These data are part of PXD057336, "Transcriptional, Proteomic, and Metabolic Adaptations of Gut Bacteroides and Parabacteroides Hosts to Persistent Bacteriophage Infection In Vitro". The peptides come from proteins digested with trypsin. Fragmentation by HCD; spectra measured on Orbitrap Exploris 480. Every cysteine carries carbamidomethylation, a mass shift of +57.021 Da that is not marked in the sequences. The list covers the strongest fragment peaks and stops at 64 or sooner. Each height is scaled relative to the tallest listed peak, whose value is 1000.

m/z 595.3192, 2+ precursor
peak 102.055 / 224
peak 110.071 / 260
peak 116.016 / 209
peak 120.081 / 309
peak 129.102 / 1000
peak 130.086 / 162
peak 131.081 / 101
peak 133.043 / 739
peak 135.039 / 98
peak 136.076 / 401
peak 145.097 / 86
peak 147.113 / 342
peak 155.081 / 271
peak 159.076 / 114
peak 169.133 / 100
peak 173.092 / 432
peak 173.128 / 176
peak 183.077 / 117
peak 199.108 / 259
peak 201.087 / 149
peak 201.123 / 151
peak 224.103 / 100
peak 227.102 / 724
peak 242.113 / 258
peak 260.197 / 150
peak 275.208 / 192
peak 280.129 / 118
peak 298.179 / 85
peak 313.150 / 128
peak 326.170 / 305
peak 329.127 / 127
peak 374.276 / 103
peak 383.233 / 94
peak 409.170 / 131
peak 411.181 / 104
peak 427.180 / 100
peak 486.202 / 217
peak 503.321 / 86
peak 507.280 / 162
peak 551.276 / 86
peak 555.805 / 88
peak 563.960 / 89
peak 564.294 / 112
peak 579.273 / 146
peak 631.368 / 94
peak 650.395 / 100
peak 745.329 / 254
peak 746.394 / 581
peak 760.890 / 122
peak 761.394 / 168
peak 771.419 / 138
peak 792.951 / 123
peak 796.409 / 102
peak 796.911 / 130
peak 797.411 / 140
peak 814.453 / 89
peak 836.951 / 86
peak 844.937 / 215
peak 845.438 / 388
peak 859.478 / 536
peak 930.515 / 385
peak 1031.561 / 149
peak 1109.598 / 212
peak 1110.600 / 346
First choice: ASTAIDELELK (near certain, 99%)
Modifications: none
Chemical formula: C51H88N12O20
Monoisotopic mass: 1188.6238 Da
Precursor error: +0.1 ppm
Bond coverage: 7 of 10
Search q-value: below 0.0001
Organism: Bacteroides intestinalis
Peaks accounted for:
ion	m/z
y1	147.11
y2	260.20
y5	631.37
y6	746.39
y7	859.48
y8	930.52
y9	1031.56
b2	159.08
y1-H2O	129.10
y1-NH3	130.09
y9-H2O²⁺	507.28
b3-H2O	242.11
b4-H2O	313.15
a2	131.08
imm(E)	102.06
Further peaks fit a co-eluting peptide: EAPEVCPACLHPQAYFEVKK [z=4] - b2 201.09, y2 275.21, y3 374.28, b4 427.18, y4 503.32, y9 1109.60